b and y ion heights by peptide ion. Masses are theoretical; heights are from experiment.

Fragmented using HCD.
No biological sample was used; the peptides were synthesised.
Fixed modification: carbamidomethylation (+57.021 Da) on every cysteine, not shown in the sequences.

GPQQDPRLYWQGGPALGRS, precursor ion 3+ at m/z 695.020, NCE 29
pico m/z 155.081, int. 0.120 b2; pico m/z 283.140, int. 0.090 b3; pico m/z 300.677, int. 0.090 y6++
pico m/z 319.172, int. 0.060 y3; pico m/z 329.188, int. 0.020 y7++; pico m/z 411.199, int. 0.050 b4
pico m/z 421.728, int. 0.010 y9++; pico m/z 432.257, int. 0.040 y4; pico m/z 503.294, int. 0.030 y5
pico m/z 514.767, int. 0.020 y10++; pico m/z 526.226, int. 0.110 b5; pico m/z 528.267, int. 0.020 b9++
pico m/z 600.346, int. 0.110 y6; pico m/z 621.307, int. 0.030 b10++; pico m/z 657.368, int. 0.080 y7
pico m/z 685.336, int. 0.040 b11++; pico m/z 713.847, int. 0.010 b12++; pico m/z 714.389, int. 0.350 y8
pico m/z 730.891, int. 0.010 y13++; pico m/z 779.418, int. 1.000 y14++; pico m/z 836.931, int. 0.040 y15++
pico m/z 842.448, int. 0.090 y9; pico m/z 892.464, int. 0.050 b8; pico m/z 900.961, int. 0.130 y16++
pico m/z 964.990, int. 0.100 y17++; pico m/z 1028.527, int. 0.040 y10; pico m/z 1055.527, int. 0.040 b9
pico m/z 1241.606, int. 0.030 b10

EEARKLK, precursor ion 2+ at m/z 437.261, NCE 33
pico m/z 147.113, int. 1.000 y1; pico m/z 260.197, int. 0.260 y2; pico m/z 308.219, int. 0.120 y5++
pico m/z 364.208, int. 0.150 b6++; pico m/z 372.740, int. 0.130 y6++; pico m/z 388.292, int. 0.050 y3
pico m/z 486.231, int. 0.120 b4; pico m/z 614.326, int. 0.390 b5; pico m/z 615.430, int. 0.360 y5
pico m/z 727.410, int. 0.390 b6; pico m/z 744.473, int. 0.120 y6

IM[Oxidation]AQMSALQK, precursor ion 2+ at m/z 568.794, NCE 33
pico m/z 147.113, int. 0.705 y1; pico m/z 261.127, int. 0.290 b2; pico m/z 275.171, int. 0.226 y2
pico m/z 332.164, int. 0.114 b3; pico m/z 388.255, int. 0.086 y3; pico m/z 459.293, int. 0.099 y4
pico m/z 546.325, int. 0.152 y5; pico m/z 677.365, int. 0.286 y6; pico m/z 876.461, int. 1.000 y8
pico m/z 990.475, int. 0.080 b9; pico m/z 1023.496, int. 0.163 y9

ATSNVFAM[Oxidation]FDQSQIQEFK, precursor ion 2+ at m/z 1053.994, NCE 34
pico m/z 147.113, int. 0.561 y1; pico m/z 173.092, int. 0.620 b2; pico m/z 294.181, int. 0.769 y2
pico m/z 374.167, int. 0.586 b4; pico m/z 423.224, int. 0.464 y3; pico m/z 473.235, int. 1.000 b5
pico m/z 551.282, int. 0.871 y4; pico m/z 664.366, int. 0.465 y5; pico m/z 792.425, int. 0.344 y6
pico m/z 879.457, int. 0.903 y7; pico m/z 1007.516, int. 0.509 y8; pico m/z 1122.543, int. 0.738 y9
pico m/z 1269.611, int. 0.945 y10; pico m/z 1416.646, int. 0.411 y11; pico m/z 1487.683, int. 0.531 y12
pico m/z 1634.752, int. 0.741 y13

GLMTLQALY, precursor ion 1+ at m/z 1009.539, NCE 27
pico m/z 171.113, int. 0.030 b2; pico m/z 182.081, int. 0.060 y1; pico m/z 295.165, int. 0.130 y2
pico m/z 302.153, int. 0.130 b3; pico m/z 366.202, int. 0.030 y3; pico m/z 403.201, int. 0.440 b4
pico m/z 494.261, int. 0.340 y4; pico m/z 516.285, int. 0.350 b5; pico m/z 607.345, int. 0.080 y5
pico m/z 644.344, int. 0.210 b6; pico m/z 708.393, int. 0.030 y6; pico m/z 715.381, int. 1.000 b7
pico m/z 828.465, int. 0.390 b8; pico m/z 839.433, int. 0.020 y7

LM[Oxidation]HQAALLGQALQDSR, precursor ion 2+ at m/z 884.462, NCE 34
pico m/z 175.119, int. 0.327 y1; pico m/z 262.151, int. 0.608 y2; pico m/z 377.178, int. 0.097 y3
pico m/z 398.186, int. 0.153 b3; pico m/z 505.237, int. 0.081 y4; pico m/z 526.244, int. 0.197 b4
pico m/z 597.281, int. 0.169 b5; pico m/z 668.318, int. 0.134 b6; pico m/z 689.358, int. 0.136 y6
pico m/z 754.402, int. 0.177 y14++; pico m/z 781.403, int. 0.111 b7; pico m/z 874.438, int. 0.884 y8
pico m/z 987.522, int. 0.642 y9; pico m/z 1100.606, int. 0.419 y10; pico m/z 1171.643, int. 0.596 y11
pico m/z 1242.680, int. 1.000 y12; pico m/z 1370.739, int. 0.521 y13; pico m/z 1507.798, int. 0.133 y14

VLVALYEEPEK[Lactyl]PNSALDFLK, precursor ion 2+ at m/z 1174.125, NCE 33
pico m/z 147.113, int. 0.068 y1; pico m/z 213.160, int. 0.519 b2; pico m/z 260.197, int. 0.058 y2
pico m/z 312.228, int. 0.339 b3; pico m/z 383.265, int. 0.377 b4; pico m/z 407.265, int. 0.115 y3
pico m/z 496.349, int. 0.148 b5; pico m/z 522.292, int. 0.106 y4; pico m/z 635.376, int. 0.112 y5
pico m/z 659.413, int. 0.071 b6; pico m/z 706.413, int. 0.066 y6; pico m/z 715.880, int. 0.063 y12++
pico m/z 788.455, int. 0.036 b7; pico m/z 793.445, int. 0.102 y7; pico m/z 907.488, int. 0.035 y8
pico m/z 917.498, int. 0.036 b8; pico m/z 1004.541, int. 1.000 y9; pico m/z 1204.657, int. 0.168 y10
pico m/z 1333.700, int. 0.049 y11; pico m/z 1430.753, int. 0.945 y12; pico m/z 1559.795, int. 0.172 y13
pico m/z 1688.838, int. 0.122 y14; pico m/z 1851.901, int. 0.139 y15; pico m/z 1964.985, int. 0.026 y16

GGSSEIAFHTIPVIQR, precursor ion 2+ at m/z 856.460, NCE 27
pico m/z 175.119, int. 0.100 y1; pico m/z 418.157, int. 0.100 b5; pico m/z 531.241, int. 0.090 b6
pico m/z 591.343, int. 0.160 y10++; pico m/z 602.278, int. 0.160 b7; pico m/z 612.383, int. 1.000 y5
pico m/z 647.885, int. 0.310 y11++; pico m/z 725.467, int. 0.270 y6; pico m/z 749.346, int. 0.170 b8
pico m/z 755.922, int. 0.100 y13++; pico m/z 826.515, int. 0.680 y7; pico m/z 886.405, int. 0.240 b9
pico m/z 963.573, int. 0.980 y8; pico m/z 987.453, int. 0.300 b10; pico m/z 1100.537, int. 0.400 b11
pico m/z 1110.642, int. 0.570 y9; pico m/z 1181.679, int. 0.610 y10; pico m/z 1294.763, int. 0.150 y11
pico m/z 1296.658, int. 0.070 b13; pico m/z 1537.801, int. 0.070 b15

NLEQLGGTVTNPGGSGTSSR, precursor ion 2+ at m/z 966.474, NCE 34
pico m/z 175.119, int. 0.102 y1; pico m/z 228.134, int. 0.640 b2; pico m/z 262.151, int. 0.043 y2
pico m/z 349.183, int. 0.053 y3; pico m/z 357.177, int. 0.334 b3; pico m/z 450.231, int. 0.029 y4
pico m/z 485.235, int. 0.145 b4; pico m/z 507.252, int. 0.099 y5; pico m/z 594.284, int. 0.049 y6
pico m/z 598.320, int. 0.101 b5; pico m/z 651.306, int. 0.105 y7; pico m/z 655.341, int. 0.017 b6
pico m/z 708.327, int. 0.081 y8; pico m/z 805.380, int. 0.992 y9; pico m/z 813.410, int. 0.018 b8
pico m/z 919.423, int. 0.322 y10; pico m/z 1020.470, int. 0.594 y11; pico m/z 1119.539, int. 0.247 y12
pico m/z 1220.587, int. 0.141 y13; pico m/z 1277.608, int. 0.300 y14; pico m/z 1334.630, int. 1.000 y15
pico m/z 1447.714, int. 0.348 y16; pico m/z 1575.772, int. 0.115 y17; pico m/z 1704.815, int. 0.029 y18